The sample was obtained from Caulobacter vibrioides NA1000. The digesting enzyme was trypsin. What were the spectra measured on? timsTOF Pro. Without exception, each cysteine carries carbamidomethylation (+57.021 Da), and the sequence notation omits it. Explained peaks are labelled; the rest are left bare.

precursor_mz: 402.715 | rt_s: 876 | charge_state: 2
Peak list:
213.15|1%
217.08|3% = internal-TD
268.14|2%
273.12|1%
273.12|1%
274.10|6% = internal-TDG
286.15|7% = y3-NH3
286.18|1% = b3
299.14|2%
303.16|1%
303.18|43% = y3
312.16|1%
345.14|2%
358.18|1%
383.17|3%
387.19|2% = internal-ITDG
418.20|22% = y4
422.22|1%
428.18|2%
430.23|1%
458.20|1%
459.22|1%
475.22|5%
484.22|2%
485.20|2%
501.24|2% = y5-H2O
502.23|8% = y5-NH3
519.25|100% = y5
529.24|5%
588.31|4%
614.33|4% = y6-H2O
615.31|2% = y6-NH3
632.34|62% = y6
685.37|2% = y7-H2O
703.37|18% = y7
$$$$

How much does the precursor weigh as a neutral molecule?
803.415 Da, obtained as 2 × (m/z − 1.00728).

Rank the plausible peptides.
#1 TAITDGAR (prob. 0.99)

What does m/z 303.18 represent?
You are looking at y3 at m/z 303.18, which corresponds to the last 3 residues (GAR), charge 1+.

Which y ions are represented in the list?
y3, y4, y5, y6 and y7.